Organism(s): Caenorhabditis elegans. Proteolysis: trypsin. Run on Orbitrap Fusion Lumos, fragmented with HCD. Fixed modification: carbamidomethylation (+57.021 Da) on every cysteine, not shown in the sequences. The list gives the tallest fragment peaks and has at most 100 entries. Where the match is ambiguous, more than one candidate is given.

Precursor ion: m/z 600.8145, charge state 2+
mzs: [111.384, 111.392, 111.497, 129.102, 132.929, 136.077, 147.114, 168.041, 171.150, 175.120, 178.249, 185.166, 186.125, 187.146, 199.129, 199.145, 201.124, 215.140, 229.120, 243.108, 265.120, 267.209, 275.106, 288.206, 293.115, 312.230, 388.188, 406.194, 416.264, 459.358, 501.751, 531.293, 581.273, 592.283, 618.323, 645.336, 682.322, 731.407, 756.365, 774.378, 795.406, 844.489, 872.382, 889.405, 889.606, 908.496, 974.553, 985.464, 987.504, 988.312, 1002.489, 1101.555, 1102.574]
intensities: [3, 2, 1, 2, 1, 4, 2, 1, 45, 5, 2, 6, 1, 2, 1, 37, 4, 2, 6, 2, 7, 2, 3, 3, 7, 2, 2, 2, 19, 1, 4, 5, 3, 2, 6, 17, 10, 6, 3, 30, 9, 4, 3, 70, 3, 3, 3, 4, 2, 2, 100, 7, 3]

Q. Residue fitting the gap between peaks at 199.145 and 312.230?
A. Here the gap is 113.085, a match for leucine or isoleucine (L/I) with its residue mass of 113.084.

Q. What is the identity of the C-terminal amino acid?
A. R, arginine.

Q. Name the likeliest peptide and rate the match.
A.
* VVIDENDGALR	0.99

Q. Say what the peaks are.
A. y1 (175.12); y2 (288.21); y4 (416.26); y5 (531.29); y6 (645.34); y7 (774.38); y8 (889.41); y9 (1002.49); y9(2+) (501.75); y10 (1101.56); b2 (199.15); b3 (312.23); y7-H2O (756.37); y8-NH3 (872.38); y9-NH3 (985.46); a2 (171.15); int(ID-CO) (201.12); int(ID) (229.12)

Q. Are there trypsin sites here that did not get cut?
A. Missed sites: 0.